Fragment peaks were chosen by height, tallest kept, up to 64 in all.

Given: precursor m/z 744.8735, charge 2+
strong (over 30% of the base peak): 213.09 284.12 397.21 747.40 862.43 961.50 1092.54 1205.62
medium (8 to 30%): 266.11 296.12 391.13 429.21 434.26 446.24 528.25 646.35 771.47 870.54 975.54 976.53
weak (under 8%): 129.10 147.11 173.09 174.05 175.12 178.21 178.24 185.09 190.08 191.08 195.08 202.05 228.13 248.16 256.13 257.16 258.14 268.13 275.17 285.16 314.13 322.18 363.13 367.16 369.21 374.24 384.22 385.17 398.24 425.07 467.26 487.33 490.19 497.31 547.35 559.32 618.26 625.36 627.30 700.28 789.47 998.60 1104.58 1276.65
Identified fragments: 129.10 is y1-H2O; 147.11 is y1; 185.09 is a2; 195.08 is b2-H2O; 213.09 is b2; 248.16 is y2; 296.12 is b3-H2O; 314.13 is b3; 367.16 is b4-H2O; 385.17 is b4; 434.26 is y4; 547.35 is y5; 700.28 is b7; 789.47 is y7; 975.54 is y9; 1104.58 is y10
Leading candidate: [Gln->pyro-Glu]-QTTAEGEEIISVTK
Probability: 99%
Could also be: n/a
Mods: cyclisation to pyroglutamate on the N-terminus; Molecular formula: C63H105N15O26; Matched intensity: 16%; Bond coverage: 9 of 13; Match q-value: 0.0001; Species: Trichoplusia ni; Measured neutral mass: 1487.732 Da

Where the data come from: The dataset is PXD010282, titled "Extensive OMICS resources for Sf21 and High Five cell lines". The study's record names Spodoptera frugiperda and Trichoplusia ni. Recorded for this sample: strain: High Five; material: cells; extract: tryptic peptides, high pH reversed-phase prefractionated; method: MaxQuant Andromeda peak list, HCD FTMS. Digested with trypsin. Where isotope peaks gave a fragment's charge, it was converted to its singly charged m/z.